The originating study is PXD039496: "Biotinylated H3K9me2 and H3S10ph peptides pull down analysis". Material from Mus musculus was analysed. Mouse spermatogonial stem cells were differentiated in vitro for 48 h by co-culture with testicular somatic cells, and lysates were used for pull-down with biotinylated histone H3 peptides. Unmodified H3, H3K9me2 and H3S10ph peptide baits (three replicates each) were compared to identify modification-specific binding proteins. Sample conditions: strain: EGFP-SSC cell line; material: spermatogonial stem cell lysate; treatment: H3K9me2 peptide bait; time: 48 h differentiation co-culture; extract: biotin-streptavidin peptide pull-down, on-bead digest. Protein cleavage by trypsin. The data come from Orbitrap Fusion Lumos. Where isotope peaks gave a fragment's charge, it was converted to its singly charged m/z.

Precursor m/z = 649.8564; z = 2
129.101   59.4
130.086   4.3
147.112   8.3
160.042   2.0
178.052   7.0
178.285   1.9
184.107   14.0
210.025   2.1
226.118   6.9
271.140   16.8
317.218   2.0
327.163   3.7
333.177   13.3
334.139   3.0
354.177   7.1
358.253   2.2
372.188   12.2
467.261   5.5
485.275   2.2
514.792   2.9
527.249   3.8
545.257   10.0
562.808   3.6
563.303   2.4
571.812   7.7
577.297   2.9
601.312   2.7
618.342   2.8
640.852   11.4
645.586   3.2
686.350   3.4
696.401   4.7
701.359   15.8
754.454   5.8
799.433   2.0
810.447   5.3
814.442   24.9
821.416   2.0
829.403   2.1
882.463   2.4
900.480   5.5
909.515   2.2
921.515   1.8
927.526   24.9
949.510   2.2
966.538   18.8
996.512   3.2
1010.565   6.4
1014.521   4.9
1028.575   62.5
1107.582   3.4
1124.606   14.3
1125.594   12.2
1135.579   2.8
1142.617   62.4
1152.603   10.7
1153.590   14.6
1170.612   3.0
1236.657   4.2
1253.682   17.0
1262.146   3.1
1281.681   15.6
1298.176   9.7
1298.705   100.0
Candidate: [+57.0215]-VNTLIRPDGEK
Confidence in the match: medium, 70%
Precursor neutral mass: 1297.698 Da
Peak labels: 147.112 y1, 333.177 y3, 545.257 y5, 701.359 y6, 814.442 y7, 927.526 y8, 1028.575 y9, 514.792 y9++, 1142.617 y10, 571.812 y10++, 271.140 b2, 372.188 b3, 485.275 b4, 754.454 b6, 966.538 b8, 1152.603 b10, 130.086 y1-NH3, 527.249 y5-H2O, 909.515 y8-H2O, 1010.565 y9-H2O, 1124.606 y10-H2O, 1125.594 y10-NH3, 562.808 y10-H2O++, 563.303 y10-NH3++, 354.177 b3-H2O, 467.261 b4-H2O, 949.510 b8-NH3, 1135.579 b10-NH3, 129.101 a1, 640.852 p-H2O++, 1298.705 p